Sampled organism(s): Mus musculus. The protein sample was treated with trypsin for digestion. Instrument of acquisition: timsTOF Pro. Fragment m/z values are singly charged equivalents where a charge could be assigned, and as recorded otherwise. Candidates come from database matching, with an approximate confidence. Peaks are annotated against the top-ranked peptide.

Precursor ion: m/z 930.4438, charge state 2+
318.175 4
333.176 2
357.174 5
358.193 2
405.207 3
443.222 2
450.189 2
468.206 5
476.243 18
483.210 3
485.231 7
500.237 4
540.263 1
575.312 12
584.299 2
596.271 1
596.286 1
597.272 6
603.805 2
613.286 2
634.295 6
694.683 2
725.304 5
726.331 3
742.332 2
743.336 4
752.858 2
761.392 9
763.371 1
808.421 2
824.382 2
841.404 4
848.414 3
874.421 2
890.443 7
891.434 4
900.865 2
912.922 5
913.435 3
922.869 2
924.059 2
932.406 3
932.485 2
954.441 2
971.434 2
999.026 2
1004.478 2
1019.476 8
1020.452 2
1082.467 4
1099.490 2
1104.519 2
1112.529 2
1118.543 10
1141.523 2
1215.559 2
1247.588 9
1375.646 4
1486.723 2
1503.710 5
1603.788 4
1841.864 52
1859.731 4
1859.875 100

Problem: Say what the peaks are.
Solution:
* 318.18 = y_3
* 405.21 = y_4
* 476.24 = y_5
* 575.31 = y_6
* 761.39 = y_7
* 890.44 = y_8
* 1019.48 = y_9
* 1118.54 = y_10
* 1247.59 = y_11
* 1375.65 = y_12
* 1503.71 = y_13
* 357.17 = b_3
* 485.23 = b_4
* 613.29 = b_5
* 742.33 = b_6
* 841.40 = b_7
* 1099.49 = b_9
* 468.21 = b_4-NH3
* 596.27 = b_5-NH3
* 725.30 = b_6-NH3
* 824.38 = b_7-NH3
* 1082.47 = b_9-NH3
* 1859.88 = parent

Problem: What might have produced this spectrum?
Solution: QEVQQEVEEWVASGNK
Assignment confidence: firm

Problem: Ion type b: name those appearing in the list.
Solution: b3, b4, b5, b6, b7 and b9.

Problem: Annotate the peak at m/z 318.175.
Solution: Identity of m/z 318.175: y_3 - the last 3 residues (GNK), charge 1+.

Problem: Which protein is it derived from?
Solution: Bifunctional methylenetetrahydrofolate dehydrogenase/cyclohydrolase, mitochondrial (Mthfd2, P18155), residues 51 to 66.

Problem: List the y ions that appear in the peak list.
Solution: y3, y4, y5, y6, y7, y8, y9, y10, y11, y12 and y13.